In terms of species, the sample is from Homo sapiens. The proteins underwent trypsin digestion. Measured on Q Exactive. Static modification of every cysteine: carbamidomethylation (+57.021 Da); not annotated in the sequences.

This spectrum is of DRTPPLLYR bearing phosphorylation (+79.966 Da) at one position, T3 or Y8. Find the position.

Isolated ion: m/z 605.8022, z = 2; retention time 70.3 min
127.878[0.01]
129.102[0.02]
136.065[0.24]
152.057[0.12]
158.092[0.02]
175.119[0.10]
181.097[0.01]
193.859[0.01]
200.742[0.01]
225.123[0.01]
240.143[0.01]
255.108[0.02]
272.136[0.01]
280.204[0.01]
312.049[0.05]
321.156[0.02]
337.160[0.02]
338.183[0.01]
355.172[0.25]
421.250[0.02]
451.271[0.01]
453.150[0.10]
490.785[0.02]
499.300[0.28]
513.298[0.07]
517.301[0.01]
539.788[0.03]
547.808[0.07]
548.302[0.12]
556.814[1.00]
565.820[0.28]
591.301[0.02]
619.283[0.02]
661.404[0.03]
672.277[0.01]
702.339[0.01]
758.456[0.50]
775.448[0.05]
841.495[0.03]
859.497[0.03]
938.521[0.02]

T3 bears the modification, and the peptide is DRT(ph)PPLLYR. ion(s): b3 at 453.150, y5 at 661.404 and y6 at 758.456 | fits: T3 | does not fit: Y8.

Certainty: 0.99
Peak annotations: y1 at 175.119, y2 at 338.183, y3 at 451.271, y5 at 661.404, y6 at 758.456, b2 at 272.136, b3 at 453.150, y1-NH3 at 158.092, y2-NH3 at 321.156, y7-H3PO4 at 841.495, y7-H3PO4(2+) at 421.250, y8-H3PO4(2+) at 499.300, b2-NH3 at 255.108, b3-H3PO4 at 355.172, b7-H3PO4 at 775.448, parent-H3PO4(2+) at 556.814